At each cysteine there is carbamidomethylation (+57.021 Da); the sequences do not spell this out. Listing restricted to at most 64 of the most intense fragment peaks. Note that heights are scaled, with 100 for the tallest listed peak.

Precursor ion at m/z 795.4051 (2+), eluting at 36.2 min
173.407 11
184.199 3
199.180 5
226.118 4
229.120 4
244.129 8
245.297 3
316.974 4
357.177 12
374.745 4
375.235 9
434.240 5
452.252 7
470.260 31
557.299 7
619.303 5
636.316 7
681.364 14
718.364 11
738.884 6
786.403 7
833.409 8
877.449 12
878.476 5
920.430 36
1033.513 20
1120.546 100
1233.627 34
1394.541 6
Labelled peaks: 1120.546: y10 | 920.430: y8 | 1233.627: y11 | 470.260: b4 | 1033.513: y9 | 681.364: y12++ | 357.177: b3 | 718.364: y6 | 375.235: y3 | 244.129: internal-DK | 833.409: y7 | 557.299: b5 | 452.252: b4-H2O | 786.403: p-H2O++ | 738.884: y13++ | 619.303: y5 | 229.120: internal-VE
Suggested sequence: (ac)-ADKISLSDVEDSIR
Confidence in the match: 99%
Alternative assignments: none found
Theoretical neutral mass: 1588.7944 Da; Explained intensity: 82%; Bond coverage: 10 of 13; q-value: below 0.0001; Measured neutral mass: 1588.796 Da; Stretches of unproven order: E10-D11, S12-R14

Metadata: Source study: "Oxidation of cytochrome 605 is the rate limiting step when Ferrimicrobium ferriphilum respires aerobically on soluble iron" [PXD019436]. The biological source of the sample is Ferrimicrobium acidiphilum DSM 19497. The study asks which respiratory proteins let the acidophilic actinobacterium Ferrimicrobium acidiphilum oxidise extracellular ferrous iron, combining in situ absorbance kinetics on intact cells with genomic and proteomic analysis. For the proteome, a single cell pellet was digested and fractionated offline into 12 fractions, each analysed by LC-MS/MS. Recorded for this sample: strain: DSM 19497; material: cells. The digest was prepared with trypsin. How were the spectra acquired? On Orbitrap Fusion, using HCD.